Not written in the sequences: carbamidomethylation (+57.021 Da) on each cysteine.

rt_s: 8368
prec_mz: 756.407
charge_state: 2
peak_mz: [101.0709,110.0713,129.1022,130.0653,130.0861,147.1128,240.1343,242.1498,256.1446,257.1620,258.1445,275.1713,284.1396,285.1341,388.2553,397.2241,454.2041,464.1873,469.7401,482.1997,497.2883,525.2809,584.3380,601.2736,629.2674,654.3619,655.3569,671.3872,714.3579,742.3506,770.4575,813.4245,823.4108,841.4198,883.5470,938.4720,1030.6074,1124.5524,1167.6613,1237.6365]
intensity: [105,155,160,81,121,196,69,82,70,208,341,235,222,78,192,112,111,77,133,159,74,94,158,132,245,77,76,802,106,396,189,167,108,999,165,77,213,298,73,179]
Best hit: GEGTHFLVPWLQK
Estimated confidence: 0.99
PTMs: none
Theoretical neutral mass: 1510.7932 Da
Intensity explained: 97%
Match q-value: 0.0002
Specificity: one end was not made by the enzyme
Order taken from the database: G1-T4
Fragment assignments: 101.0709 (immonium Q), 110.0713 (immonium H), 129.1022 (y1-18), 130.0861 (y1-17), 147.1128 (y1), 242.1498 (internal-LQ), 256.1446 (internal-PW-28), 257.1620 (y2-18), 258.1445 (y2-17), 275.1713 (y2), 284.1396 (internal-PW), 285.1341 (internal-HF), 388.2553 (y3), 397.2241 (internal-PWL), 454.2041 (a5), 464.1873 (b5-18), 469.7401 (b9^2), 482.1997 (b5), 497.2883 (internal-HFLV), 525.2809 (internal-PWLQ), 584.3380 (y9^2), 601.2736 (a6), 629.2674 (b6), 654.3619 (y5-17), 671.3872 (y5), 714.3579 (a7), 742.3506 (b7), 770.4575 (y6), 813.4245 (a8), 823.4108 (b8-18), 841.4198 (b8), 883.5470 (y7), 938.4720 (b9), 1030.6074 (y8), 1124.5524 (b10), 1167.6613 (y9), 1237.6365 (b11)

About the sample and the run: Organism(s): Saccharomyces cerevisiae. Conditions of this sample: material: mitochondria. Proteins were subjected to digestion with trypsin. Instrument for these spectra: Orbitrap Exploris 480.